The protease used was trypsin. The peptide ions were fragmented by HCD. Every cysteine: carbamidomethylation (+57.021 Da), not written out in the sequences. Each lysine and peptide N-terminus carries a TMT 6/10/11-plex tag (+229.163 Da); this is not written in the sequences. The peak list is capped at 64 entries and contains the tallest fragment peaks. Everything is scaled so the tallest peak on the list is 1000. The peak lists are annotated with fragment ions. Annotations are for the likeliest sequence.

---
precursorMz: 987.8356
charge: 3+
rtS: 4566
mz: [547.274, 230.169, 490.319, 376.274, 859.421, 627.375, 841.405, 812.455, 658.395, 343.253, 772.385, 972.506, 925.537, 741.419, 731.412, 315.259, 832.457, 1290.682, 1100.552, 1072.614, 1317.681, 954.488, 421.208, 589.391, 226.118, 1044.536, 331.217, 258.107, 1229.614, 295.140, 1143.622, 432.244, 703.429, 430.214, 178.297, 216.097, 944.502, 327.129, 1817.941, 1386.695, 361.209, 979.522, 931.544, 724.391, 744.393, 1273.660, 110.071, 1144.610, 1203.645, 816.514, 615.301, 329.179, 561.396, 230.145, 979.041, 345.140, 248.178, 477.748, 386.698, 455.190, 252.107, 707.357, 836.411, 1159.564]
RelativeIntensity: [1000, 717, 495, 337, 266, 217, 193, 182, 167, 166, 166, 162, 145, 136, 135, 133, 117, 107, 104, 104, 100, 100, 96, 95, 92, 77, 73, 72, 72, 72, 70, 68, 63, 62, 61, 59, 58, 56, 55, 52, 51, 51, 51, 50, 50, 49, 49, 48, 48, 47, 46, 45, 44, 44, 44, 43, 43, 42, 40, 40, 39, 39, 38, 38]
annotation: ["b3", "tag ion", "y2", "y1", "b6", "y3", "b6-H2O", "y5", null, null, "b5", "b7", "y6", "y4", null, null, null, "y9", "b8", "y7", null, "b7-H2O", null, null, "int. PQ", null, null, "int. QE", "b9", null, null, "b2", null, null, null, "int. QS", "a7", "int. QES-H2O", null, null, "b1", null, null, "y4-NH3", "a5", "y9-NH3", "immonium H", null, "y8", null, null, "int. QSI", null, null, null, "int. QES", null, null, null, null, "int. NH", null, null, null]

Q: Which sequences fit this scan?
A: MADPQSIQESQNLSMFLANHNK [confident]

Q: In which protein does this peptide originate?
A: Cytoplasmic FMR1-interacting protein 1 (CYFIP1, Q7L576, Homo sapiens), residues 198 to 219 (shared; other genes: 1).